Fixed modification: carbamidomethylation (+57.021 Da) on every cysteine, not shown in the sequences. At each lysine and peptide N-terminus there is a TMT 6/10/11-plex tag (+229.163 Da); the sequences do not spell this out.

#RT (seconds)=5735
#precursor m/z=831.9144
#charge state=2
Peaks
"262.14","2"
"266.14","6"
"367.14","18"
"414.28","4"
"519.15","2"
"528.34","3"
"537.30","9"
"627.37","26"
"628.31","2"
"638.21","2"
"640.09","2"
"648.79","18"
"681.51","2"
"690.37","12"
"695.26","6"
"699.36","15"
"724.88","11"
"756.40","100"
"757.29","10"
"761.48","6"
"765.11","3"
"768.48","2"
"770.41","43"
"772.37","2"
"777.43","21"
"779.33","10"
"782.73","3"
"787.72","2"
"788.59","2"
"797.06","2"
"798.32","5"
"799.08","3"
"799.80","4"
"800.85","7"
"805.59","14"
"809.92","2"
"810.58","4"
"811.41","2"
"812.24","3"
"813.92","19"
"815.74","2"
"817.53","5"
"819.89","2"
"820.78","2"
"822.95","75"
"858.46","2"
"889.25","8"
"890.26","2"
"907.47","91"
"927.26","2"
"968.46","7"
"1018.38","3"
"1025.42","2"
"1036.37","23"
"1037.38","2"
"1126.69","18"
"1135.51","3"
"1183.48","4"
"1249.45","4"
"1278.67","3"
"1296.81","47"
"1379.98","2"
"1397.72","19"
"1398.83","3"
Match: ALNVEPDGTGLTCS (high, 99%)
Modifications: only the fixed ones | Molecular formula: C66[13C]4H116N17[15N]O26S | Theoretical neutral mass: 1661.8133 Da | Intensity explained: 68% | Bond coverage: 10 of 13 | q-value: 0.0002 | Species: Mus musculus | Residues the ladder does not order: A1-L2, P6-D7, C13-S14
Annotated peaks: b5 = 756.40, y9 = 907.47, precursor-H2O++ = 822.95, b11 = 1296.81, b4 = 627.37, y10 = 1036.37, b12 = 1397.72, b9 = 1126.69, y3 = 367.14, b5 isotope = 757.29, y5 = 537.30, y9-H2O = 889.25, b7 = 968.46, y2 = 266.14, y7 = 695.26, y12 = 1249.45, b2 = 414.28, b10 = 1183.48, b3 = 528.34, b12 isotope = 1398.83, y11 = 1135.51, b11-H2O = 1278.67, y10-H2O = 1018.38, y6 = 638.21, b8 = 1025.42, b4 isotope = 628.31, y10 isotope = 1037.38, y9-H2O isotope = 890.26

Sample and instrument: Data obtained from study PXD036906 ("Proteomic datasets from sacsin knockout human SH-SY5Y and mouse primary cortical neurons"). The sample was prepared from Mus musculus. Lysates acetone precipitated, reduced, alkylated, trypsin digested, TMT labelled and mixed, high pH reversed-phase fractionated into 24 concatenated fractions; nanoLC C18 on Orbitrap Fusion Lumos in SPS-MS3 mode. The protein sample was treated with trypsin for digestion. Fragmentation = CID. Fragments were measured at unit resolution, so match them within 0.5 m/z.